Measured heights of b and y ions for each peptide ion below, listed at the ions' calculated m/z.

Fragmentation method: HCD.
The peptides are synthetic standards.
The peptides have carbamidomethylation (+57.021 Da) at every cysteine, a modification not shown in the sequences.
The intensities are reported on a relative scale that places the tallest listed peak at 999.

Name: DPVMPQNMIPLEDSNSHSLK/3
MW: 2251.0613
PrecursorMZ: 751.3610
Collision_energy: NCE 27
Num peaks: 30
147.113 20 y1
213.087 90 b2
312.155 529 b3
347.229 30 y3
443.196 210 b4
484.288 20 y4
508.736 20 y9²⁺
540.249 10 b5
565.278 20 y10²⁺
571.320 20 y5
613.804 450 y11²⁺
668.307 40 b6
670.346 20 y12²⁺
685.363 20 y6
772.395 70 y7
782.350 280 b7
792.888 10 y14²⁺
856.917 10 y15²⁺
887.422 100 y8
905.444 519 y16²⁺
913.391 250 b8
970.964 180 y17²⁺
1016.464 140 y9
1020.498 20 y18²⁺
1026.475 110 b9
1129.548 60 y10
1226.601 999 y11
1339.685 60 y12
1470.726 10 y13
1584.769 30 y14

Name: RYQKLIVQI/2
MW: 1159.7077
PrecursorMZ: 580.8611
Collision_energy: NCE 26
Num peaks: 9
260.160 500 y2
359.229 214 y3
448.230 143 b3
451.285 143 b7²⁺
515.314 642 b8²⁺
576.325 71 b4
689.409 214 b5
802.493 571 b6
901.562 999 b7

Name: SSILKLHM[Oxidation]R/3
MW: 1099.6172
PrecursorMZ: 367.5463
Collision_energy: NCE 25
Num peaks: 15
175.071 270 b2
175.119 50 y1
230.110 30 y3²⁺
286.652 40 y4²⁺
288.155 20 b3
322.154 60 y2
350.700 450 y5²⁺
401.239 10 b4
407.242 999 y6²⁺
459.213 260 y3
463.784 759 y7²⁺
507.300 500 y8²⁺
572.297 380 y4
700.392 170 y5
813.476 40 y6

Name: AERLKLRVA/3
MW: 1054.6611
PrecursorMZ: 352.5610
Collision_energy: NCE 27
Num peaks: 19
179.098 30 b3²⁺
189.123 20 y2
201.087 50 b2
229.658 40 y4²⁺
293.705 40 y5²⁺
299.687 60 b5²⁺
345.224 200 y3
350.247 20 y6²⁺
356.229 60 b6²⁺
357.188 250 b3
428.298 360 y7²⁺
434.280 80 b7²⁺
458.309 639 y4
470.272 100 b4
483.814 100 b8²⁺
492.819 999 y8²⁺
586.404 60 y5
598.367 60 b5
699.488 20 y6

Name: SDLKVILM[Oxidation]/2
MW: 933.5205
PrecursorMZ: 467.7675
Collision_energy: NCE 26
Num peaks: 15
166.053 999 y1
203.066 300 b2
279.137 480 y2
316.150 50 b3
366.738 50 y6²⁺
385.245 10 b7²⁺
392.221 50 y3
444.245 50 b4
491.290 50 y4
543.314 200 b5
619.385 330 y5
656.398 500 b6
732.469 539 y6
769.482 500 b7
847.496 70 y7

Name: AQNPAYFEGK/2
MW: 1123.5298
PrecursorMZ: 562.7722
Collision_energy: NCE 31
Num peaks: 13
147.113 180 y1
200.103 869 b2
204.134 150 y2
314.146 220 b3
333.177 100 y3
406.203 160 y7²⁺
463.224 70 y8²⁺
480.245 240 y4
527.254 30 y9²⁺
643.309 250 y5
714.346 170 y6
811.398 999 y7
925.441 719 y8

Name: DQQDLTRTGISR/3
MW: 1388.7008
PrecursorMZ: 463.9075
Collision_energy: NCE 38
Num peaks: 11
175.119 300 y1
244.093 280 b2
262.151 140 y2
345.206 190 y6²⁺
375.235 70 y3
395.730 579 y7²⁺
432.257 250 y4
452.272 999 y8²⁺
509.786 749 y9²⁺
533.304 370 y5
573.815 769 y10²⁺

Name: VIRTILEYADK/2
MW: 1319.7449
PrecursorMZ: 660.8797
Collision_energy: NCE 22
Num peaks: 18
147.113 966 y1
213.160 65 b2
262.140 720 y2
333.177 377 y3
369.261 131 b3
494.795 115 b8²⁺
496.240 966 y4
530.313 82 b9²⁺
583.393 180 b5
587.827 115 b10²⁺
625.283 229 y5
696.477 229 b6
738.367 98 y6
825.519 999 b7
952.499 180 y8
988.583 311 b8
1059.620 672 b9
1174.647 934 b10

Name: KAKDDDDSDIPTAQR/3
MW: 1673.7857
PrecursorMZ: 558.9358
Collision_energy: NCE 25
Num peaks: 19
286.661 649 y5²⁺
343.203 40 y6²⁺
374.215 30 y3
394.675 20 b7²⁺
438.191 20 b8²⁺
475.262 70 y4
495.704 480 b9²⁺
552.246 430 b10²⁺
558.288 40 b5
559.260 440 y10²⁺
572.315 999 y5
600.773 20 b11²⁺
673.315 20 b6
685.399 20 y6
788.342 20 b7
800.426 20 y7
875.374 10 b8
990.401 210 b9
1103.485 170 b10